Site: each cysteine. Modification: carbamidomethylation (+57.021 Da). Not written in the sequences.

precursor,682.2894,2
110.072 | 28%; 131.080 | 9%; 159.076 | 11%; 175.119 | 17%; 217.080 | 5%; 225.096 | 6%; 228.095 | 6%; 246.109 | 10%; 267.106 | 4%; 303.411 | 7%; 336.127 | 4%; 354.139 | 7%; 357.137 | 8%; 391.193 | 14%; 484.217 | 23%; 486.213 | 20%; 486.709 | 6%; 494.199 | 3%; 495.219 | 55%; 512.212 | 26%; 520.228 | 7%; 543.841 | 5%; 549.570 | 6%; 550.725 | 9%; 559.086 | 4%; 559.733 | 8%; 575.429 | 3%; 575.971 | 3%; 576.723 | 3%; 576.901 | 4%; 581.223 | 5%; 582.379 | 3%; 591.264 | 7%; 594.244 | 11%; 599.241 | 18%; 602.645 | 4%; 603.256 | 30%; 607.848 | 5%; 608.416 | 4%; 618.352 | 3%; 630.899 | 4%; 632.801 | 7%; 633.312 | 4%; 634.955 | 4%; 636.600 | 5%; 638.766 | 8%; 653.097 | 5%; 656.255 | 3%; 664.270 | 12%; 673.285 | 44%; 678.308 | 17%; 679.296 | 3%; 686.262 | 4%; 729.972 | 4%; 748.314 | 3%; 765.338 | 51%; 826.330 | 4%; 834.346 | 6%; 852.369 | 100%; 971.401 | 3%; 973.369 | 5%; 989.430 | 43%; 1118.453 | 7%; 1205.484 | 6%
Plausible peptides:
#1 SASEHSSSAESER 99%
Modified residues: none
Monoisotopic mass: 1362.5648 Da
Error: -0.4 ppm
Matched intensity: 85%
Bond coverage: 11 of 12
Organism: Homo sapiens
Residues the ladder does not order: S11-E12
Labelled peaks: 852.369 is y(8); 495.219 is y(9)++; 765.338 is y(7); 673.285 is p-H2O++; 989.430 is y(9); 603.256 is y(11)++; 110.072 is H immonium; 512.212 is b(5); 484.217 is a(5); 486.213 is y(9)-H2O++; 599.241 is b(6); 175.119 is y(1); 678.308 is y(6); 391.193 is y(3); 159.076 is b(2); 594.244 is y(11)-H2O++; 246.109 is b(3); 131.080 is a(2); 550.725 is y(10)-H2O++; 638.766 is y(12)++; 559.733 is y(10)++; 357.137 is b(4)-H2O; 591.264 is y(5); 354.139 is internal SEH; 1118.453 is y(10); 520.228 is y(4); 228.095 is b(3)-H2O; 1205.484 is y(11); 486.709 is y(9)-NH3++; 834.346 is y(8)-H2O; 973.369 is b(10); 217.080 is internal SE; 581.223 is b(6)-H2O; 336.127 is internal SEH-H2O; 267.106 is internal EH; 826.330 is b(9)-H2O; 686.262 is b(7); 971.401 is y(9)-H2O; 748.314 is y(7)-NH3; 494.199 is b(5)-H2O

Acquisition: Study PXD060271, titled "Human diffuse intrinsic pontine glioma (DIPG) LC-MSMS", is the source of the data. The sample derives from Homo sapiens. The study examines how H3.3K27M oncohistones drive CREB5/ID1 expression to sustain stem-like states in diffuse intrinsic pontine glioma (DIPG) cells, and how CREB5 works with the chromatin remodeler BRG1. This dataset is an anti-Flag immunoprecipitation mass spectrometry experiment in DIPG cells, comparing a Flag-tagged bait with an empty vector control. Conditions of this sample: material: cells; extract: anti-Flag immunoprecipitation. The protein sample was treated with trypsin for digestion. The instrument was Q Exactive HF, and the fragmentation method was HCD.